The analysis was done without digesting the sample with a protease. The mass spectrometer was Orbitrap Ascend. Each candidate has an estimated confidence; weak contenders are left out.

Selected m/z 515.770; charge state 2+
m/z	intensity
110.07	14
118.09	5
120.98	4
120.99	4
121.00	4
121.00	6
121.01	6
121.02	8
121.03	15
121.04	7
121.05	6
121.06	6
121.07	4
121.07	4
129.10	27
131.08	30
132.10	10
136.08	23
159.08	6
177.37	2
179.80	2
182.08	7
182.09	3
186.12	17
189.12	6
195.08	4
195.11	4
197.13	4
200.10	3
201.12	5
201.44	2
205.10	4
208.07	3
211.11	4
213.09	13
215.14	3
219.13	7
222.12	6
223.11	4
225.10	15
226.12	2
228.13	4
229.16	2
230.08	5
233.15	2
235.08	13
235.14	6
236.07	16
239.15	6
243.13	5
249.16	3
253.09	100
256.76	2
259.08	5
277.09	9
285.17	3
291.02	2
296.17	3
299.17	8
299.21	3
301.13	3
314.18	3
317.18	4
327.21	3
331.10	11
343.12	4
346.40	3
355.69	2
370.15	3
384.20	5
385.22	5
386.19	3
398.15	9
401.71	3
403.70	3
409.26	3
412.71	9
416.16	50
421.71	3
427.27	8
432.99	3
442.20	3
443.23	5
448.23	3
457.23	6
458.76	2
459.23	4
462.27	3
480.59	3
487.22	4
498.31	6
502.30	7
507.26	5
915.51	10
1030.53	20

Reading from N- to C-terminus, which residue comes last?
Valine (V).

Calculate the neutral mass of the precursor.
It is 1029.525 Da, since (m/z − 1.00728) × 2 gives that value.

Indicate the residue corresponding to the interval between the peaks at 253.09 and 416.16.
The residue matching the gap of 163.07 is tyrosine (Y), residue mass 163.06.

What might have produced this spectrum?
1. DHYLGKQAV, 99%

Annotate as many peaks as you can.
y1 +V = 118.09, y2 +A = 189.12, y3 +Q = 317.18, y5 +GK = 502.30, y8 +HYL = 915.51, b2 +DH = 253.09, b3 +Y = 416.16, b7++ = 421.71, b8++ +A = 457.23, y3-H2O = 299.17, y4-H2O = 427.27, b2-H2O = 235.08, b3-H2O = 398.15, b7-H2O++ = 412.71, b8-H2O++ = 448.23, a2 = 225.10, parent-NH3++ = 507.26, parent = 1030.53, internal-LGK = 299.21, internal-GKQ = 314.18, internal-GKQA = 385.22, internal-YLGK = 462.27, immonium H = 110.07, immonium Y = 136.08

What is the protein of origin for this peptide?
GDH/6PGL endoplasmic bifunctional protein (H6PD, O95479), residues 203 to 211.

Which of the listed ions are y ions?
y1, y2, y3, y5 and y8.